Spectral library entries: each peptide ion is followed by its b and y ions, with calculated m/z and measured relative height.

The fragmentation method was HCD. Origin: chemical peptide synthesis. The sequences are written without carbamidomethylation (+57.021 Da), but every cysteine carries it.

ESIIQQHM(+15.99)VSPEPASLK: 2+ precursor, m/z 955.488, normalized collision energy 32
(147.113,240) <y1>
(217.082,270) <b2>
(260.197,210) <y2>
(330.166,420) <b3>
(347.229,270) <y3>
(418.266,80) <y4>
(443.250,70) <b4>
(515.319,999) <y5>
(571.309,70) <b5>
(741.414,350) <y7>
(828.446,390) <y8>
(836.426,100) <b7>
(983.461,160) <b8>
(1082.530,80) <b9>
(1169.562,80) <b10>
(1211.609,80) <y11>
(1395.657,70) <b12>

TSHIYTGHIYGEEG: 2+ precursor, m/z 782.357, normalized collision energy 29
(205.082,130) <y2>
(326.146,999) <b3>
(391.146,80) <y4>
(439.230,350) <b4>
(449.214,829) <b8 2+>
(505.756,390) <b9 2+>
(554.209,220) <y5>
(587.288,210) <b10 2+>
(602.293,130) <b5>
(615.799,190) <b11 2+>
(680.320,270) <b12 2+>
(688.318,320) <y12 2+>
(703.341,70) <b6>
(744.841,250) <b13 2+>
(760.362,120) <b7>
(804.352,90) <y7>
(897.421,280) <b8>
(962.421,100) <y9>
(1010.505,260) <b9>
(1125.485,480) <y10>
(1173.569,120) <b10>
(1238.569,300) <y11>
(1359.633,50) <b12>

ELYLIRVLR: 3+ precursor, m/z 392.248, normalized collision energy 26
(175.119,40) <y1>
(272.190,80) <y4 2+>
(328.732,480) <y5 2+>
(385.274,879) <y6 2+>
(387.271,20) <y3>
(466.806,999) <y7 2+>
(523.348,70) <y8 2+>

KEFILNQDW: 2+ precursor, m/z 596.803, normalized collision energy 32
(205.097,999) <y1>
(258.145,230) <b2>
(320.124,420) <y2>
(405.213,200) <b3>
(437.245,20) <b7 2+>
(448.183,100) <y3>
(518.297,629) <b4>
(562.226,60) <y4>
(631.381,390) <b5>
(675.310,30) <y5>
(745.424,160) <b6>
(873.483,150) <b7>
(988.510,659) <b8>

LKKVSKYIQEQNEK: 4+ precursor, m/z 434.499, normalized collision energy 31
(147.113,968) <y1>
(235.178,41) <b4 2+>
(242.186,387) <b2>
(259.632,31) <y4 2+>
(276.155,326) <y2>
(320.880,31) <b8 3+>
(342.742,102) <b6 2+>
(363.566,102) <b9 3+>
(370.281,92) <b3>
(390.198,999) <y3>
(406.580,112) <b10 3+>
(424.274,428) <b7 2+>
(449.266,102) <b11 3+>
(469.350,112) <b4>
(480.816,438) <b8 2+>
(498.603,51) <y12 3+>
(518.257,571) <y4>
(530.295,530) <b13 3+>
(541.302,275) <y13 3+>
(544.845,255) <b9 2+>
(590.304,92) <y9 2+>
(609.366,316) <b10 2+>
(633.820,92) <y10 2+>
(647.299,622) <y5>
(673.396,92) <b11 2+>
(683.354,51) <y11 2+>
(747.402,102) <y12 2+>
(775.358,82) <y6>
(847.540,204) <b7>

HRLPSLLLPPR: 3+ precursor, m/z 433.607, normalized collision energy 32
(175.119,370) <y1>
(185.116,120) <y3 2+>
(204.129,10) <b3 2+>
(241.658,20) <y4 2+>
(252.656,20) <b4 2+>
(272.172,140) <y2>
(294.167,50) <b2>
(296.172,210) <b5 2+>
(352.714,270) <b6 2+>
(369.224,999) <y3>
(407.251,80) <b3>
(409.256,170) <b7 2+>
(465.798,20) <b8 2+>
(482.309,539) <y4>
(591.336,190) <b5>
(595.393,290) <y5>
(704.420,549) <b6>
(708.477,50) <y6>
(795.509,30) <y7>
(817.504,350) <b7>
(930.588,20) <b8>